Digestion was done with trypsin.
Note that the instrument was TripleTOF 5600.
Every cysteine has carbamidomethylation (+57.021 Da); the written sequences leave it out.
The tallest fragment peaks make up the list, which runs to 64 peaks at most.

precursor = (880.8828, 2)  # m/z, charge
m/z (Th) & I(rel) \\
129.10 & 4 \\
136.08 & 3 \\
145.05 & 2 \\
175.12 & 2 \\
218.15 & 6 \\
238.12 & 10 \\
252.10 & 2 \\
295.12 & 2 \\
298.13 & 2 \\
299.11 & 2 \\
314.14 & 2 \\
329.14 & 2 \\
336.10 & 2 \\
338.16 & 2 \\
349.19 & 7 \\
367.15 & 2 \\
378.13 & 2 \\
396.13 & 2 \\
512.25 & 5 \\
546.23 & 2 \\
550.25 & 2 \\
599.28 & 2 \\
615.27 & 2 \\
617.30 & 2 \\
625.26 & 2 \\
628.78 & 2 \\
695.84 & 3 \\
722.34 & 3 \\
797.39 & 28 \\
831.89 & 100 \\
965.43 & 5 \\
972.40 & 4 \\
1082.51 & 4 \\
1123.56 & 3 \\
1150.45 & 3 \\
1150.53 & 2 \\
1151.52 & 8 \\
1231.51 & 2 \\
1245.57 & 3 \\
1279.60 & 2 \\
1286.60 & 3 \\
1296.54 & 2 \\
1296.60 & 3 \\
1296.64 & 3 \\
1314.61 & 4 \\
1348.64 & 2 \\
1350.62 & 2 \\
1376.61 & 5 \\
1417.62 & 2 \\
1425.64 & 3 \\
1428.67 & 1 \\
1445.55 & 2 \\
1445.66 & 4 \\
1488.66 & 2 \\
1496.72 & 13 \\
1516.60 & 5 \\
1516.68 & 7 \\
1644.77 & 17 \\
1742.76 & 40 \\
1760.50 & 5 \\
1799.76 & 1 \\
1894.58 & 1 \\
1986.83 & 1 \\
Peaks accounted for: 129.10 is y(1)-H2O; 136.08 is imm(Y); 218.15 is y(2); 238.12 is b(3)-H3PO4; 336.10 is b(3); 349.19 is y(3); 512.25 is y(4); 625.26 is b(11)^2+; 797.39 is y(14)^2+; 831.89 is parent-H3PO4^2+; 965.43 is b(9)-H3PO4; 1150.45 is b(10); 1151.52 is b(11)-H3PO4; 1231.51 is b(11)-H2O; 1279.60 is y(11)-NH3; 1296.64 is y(11); 1314.61 is b(12)-H3PO4; 1425.64 is y(12); 1445.66 is b(13)-H3PO4; 1496.72 is y(13); 1516.68 is b(14)-H3PO4
Proposed sequence: S(+79.97)PAEPTRDESVYMAK
Match confidence: almost certain, 99%
Bond coverage: 8 of 14; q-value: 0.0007; Observed mass: 1759.751 Da; Order not shown by the fragments: P5-S10, A14-K15